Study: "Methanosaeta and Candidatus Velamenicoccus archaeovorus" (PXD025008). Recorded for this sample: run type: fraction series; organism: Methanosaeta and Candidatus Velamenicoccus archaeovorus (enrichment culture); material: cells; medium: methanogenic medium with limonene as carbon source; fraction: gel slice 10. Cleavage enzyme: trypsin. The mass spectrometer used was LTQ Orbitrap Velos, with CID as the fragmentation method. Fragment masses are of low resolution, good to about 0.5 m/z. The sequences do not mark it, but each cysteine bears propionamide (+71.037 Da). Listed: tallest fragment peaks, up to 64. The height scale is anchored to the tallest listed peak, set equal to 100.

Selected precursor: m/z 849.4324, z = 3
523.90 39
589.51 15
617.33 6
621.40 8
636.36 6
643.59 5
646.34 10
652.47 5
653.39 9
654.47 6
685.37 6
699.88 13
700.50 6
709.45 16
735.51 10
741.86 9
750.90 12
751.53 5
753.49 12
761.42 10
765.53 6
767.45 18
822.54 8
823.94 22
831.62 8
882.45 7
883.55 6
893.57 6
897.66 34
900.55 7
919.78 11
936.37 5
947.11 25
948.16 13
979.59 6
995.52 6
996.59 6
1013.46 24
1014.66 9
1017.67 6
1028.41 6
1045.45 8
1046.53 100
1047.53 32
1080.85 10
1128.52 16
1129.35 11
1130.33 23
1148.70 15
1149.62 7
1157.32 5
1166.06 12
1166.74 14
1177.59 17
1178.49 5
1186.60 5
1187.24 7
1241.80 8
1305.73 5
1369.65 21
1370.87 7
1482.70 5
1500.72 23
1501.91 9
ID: NTPLDIVFLDIQMPGMDGMAVLR
Conf.: 99%
Mods: none
Theoretical neutral mass: 2545.2743 Da
Error: +0.4 ppm
Bonds covered: 15 of 22
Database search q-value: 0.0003
Peak labels:
523.90 39 y10²⁺
589.51 15 y11²⁺ or y5
617.33 6 n/a
621.40 8 b11²⁺
636.36 6 b6-H2O
643.59 5 n/a
646.34 10 y6
652.47 5 n/a
653.39 9 y12²⁺
654.47 6 n/a
685.37 6 b12²⁺
699.88 13 n/a
700.50 6 n/a
709.45 16 n/a
735.51 10 b7-H2O
741.86 9 b13-H2O²⁺
750.90 12 b13²⁺
751.53 5 n/a
753.49 12 b7
761.42 10 y7
765.53 6 n/a
767.45 18 y14²⁺
822.54 8 n/a
823.94 22 y15²⁺
831.62 8 n/a
882.45 7 b8-H2O
883.55 6 n/a
893.57 6 b16²⁺
897.66 34 y16²⁺
900.55 7 b8
919.78 11 n/a
936.37 5 n/a
947.11 25 y17²⁺
948.16 13 n/a
979.59 6 b18²⁺
995.52 6 b9-H2O
996.59 6 b9-NH3
1013.46 24 b9
1014.66 9 b9 13C
1017.67 6 n/a
1028.41 6 y10-H2O
1045.45 8 n/a
1046.53 100 y10
1047.53 32 y10 13C
1080.85 10 b20²⁺
1128.52 16 b10
1129.35 11 b10 13C
1130.33 23 b21²⁺
1148.70 15 n/a
1149.62 7 n/a
1157.32 5 n/a
1166.06 12 y21²⁺
1166.74 14 n/a
1177.59 17 y11
1178.49 5 y11 13C
1186.60 5 b22²⁺
1187.24 7 n/a
1241.80 8 b11
1305.73 5 y12
1369.65 21 b12
1370.87 7 n/a
1482.70 5 b13-H2O
1500.72 23 b13
1501.91 9 b13 13C